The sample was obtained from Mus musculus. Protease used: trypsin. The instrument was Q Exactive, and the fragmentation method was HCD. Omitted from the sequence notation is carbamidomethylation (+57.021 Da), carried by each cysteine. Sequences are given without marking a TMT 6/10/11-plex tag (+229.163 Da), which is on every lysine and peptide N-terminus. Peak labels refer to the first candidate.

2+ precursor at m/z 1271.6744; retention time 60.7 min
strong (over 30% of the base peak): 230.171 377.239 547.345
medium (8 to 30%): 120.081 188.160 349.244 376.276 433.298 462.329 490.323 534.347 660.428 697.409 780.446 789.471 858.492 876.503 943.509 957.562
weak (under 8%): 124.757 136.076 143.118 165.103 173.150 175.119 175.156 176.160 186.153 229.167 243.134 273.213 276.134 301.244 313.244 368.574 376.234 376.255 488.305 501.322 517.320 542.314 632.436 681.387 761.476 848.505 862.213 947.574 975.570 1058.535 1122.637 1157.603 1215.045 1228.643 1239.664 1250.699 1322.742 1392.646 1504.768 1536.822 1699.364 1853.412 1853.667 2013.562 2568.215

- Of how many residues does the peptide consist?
  It has 18 residues.

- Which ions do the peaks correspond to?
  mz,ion
230.17,whole tag
377.24,b1
547.35,b3
433.30,y2
349.24,a1
490.32,b2
876.50,b6
789.47,b5
943.51,y6-CH4SO
660.43,b4
697.41,y4
534.35,y3
376.28,y1
780.45,y5-CH4SO
120.08,imm F
462.33,a2
858.49,b6-H2O
957.56,b7-H2O
975.57,b7
632.44,a4
1058.54,y7-CH4SO
761.48,a5
136.08,imm Y
1122.64,b8
947.57,a7
1228.64,y9-CH4SO
1250.70,b9
276.13,int FQ
848.51,a6
1157.60,y8-CH4SO
1239.66,p-CH4SO^2
517.32,y3-NH3
243.13,int LE

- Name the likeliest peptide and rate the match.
  FIGLESVFQAVDYM(+15.99)YTGK - 99%

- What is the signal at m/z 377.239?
  The signal at m/z 377.239 corresponds to b1, namely the first residue (F), charge 1+.

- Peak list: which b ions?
  b1, b2, b3, b4, b5, b6, b7, b8 and b9.